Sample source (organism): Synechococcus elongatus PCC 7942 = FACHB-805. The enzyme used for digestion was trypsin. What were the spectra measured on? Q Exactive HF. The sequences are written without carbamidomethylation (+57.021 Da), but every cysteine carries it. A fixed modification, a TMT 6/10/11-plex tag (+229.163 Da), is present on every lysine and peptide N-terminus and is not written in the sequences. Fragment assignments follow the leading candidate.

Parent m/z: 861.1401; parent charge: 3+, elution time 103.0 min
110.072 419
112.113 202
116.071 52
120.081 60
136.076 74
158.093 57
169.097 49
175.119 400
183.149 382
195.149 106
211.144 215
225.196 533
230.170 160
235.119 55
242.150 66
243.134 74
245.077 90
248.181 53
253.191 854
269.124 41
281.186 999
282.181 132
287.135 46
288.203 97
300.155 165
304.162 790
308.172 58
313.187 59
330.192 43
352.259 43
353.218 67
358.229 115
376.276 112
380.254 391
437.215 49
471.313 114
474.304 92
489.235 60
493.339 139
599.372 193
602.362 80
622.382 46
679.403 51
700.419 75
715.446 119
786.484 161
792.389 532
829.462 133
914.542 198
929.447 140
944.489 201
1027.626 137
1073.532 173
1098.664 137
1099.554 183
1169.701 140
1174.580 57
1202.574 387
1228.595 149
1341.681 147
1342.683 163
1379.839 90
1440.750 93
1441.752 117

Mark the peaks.
* 175.119 = y1
* 288.203 = y2
* 474.304 = y4
* 602.362 = y5
* 715.446 = y6
* 786.484 = y7
* 914.542 = y8
* 1027.626 = y9
* 1098.664 = y10
* 1169.701 = y11
* 1379.839 = y13
* 358.229 = b1
* 471.313 = b2
* 599.372 = b3
* 700.419 = b4
* 829.462 = b5
* 944.489 = b6
* 1073.532 = b7
* 1202.574 = b8
* 158.093 = y1-NH3
* 1174.580 = a8
* 282.181 = int PIA
* 313.187 = int ALQ
* 353.218 = int PIAA
* 230.170 = intact tag

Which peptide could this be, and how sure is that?
QLQTEDEEPIAALQALQSVLR, 99%

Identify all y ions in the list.
y1, y2, y4, y5, y6, y7, y8, y9, y10, y11 and y13.

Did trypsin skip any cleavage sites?
No.

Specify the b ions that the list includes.
b1, b2, b3, b4, b5, b6, b7 and b8.